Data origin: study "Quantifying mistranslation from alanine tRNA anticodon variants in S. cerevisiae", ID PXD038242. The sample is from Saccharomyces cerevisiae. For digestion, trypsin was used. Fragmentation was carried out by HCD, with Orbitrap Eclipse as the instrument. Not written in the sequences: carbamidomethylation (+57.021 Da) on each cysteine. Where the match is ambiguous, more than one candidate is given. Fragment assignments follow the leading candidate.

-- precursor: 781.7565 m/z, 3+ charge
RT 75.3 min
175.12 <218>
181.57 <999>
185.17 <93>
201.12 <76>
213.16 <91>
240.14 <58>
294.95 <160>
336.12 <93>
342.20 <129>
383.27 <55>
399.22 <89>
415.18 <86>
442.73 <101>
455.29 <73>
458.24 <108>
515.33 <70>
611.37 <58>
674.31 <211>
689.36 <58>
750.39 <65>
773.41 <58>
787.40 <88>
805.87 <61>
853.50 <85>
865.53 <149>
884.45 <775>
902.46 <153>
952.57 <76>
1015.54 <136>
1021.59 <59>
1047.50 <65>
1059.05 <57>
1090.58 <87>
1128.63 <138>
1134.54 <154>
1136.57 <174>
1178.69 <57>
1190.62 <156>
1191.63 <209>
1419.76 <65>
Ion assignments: 175.12 is y1 +R, 458.24 is y4 +GPE, 674.31 is y6 +SE, 787.40 is y7 +I, 884.45 is y8 +P, 442.73 is y8 2+, 1047.50 is y9 +Y, 1134.54 is y10 +S, 213.16 is b2 +IV, 342.20 is b3 +E, 455.29 is b4 +L, 853.50 is b7 +VK(ac)E, 952.57 is b8 +V, 1021.59 is b9-H2O, 185.17 is a2, 201.12 is int. IS, 383.27 is int. LVK(ac), 399.22 is int. VK(ac)E
Putative peptide: IVELVK(ac)EVSK(ac)SYPISEGPER
Estimated confidence: 0.85
Modified residues: acetylation on K6 and acetylation on K10 | Theoretical neutral mass: 2342.2369 Da | Error: +4.6 ppm | Intensity explained: 45% | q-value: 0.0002 | Source protein: V-type proton ATPase catalytic subunit A (VMA1, P17255) | Location: 402-421 | Precursor neutral mass: 2342.248 Da | Residues the ladder does not order: I1-V2, V5-E7, S9-K10, S15-E16, G17-E19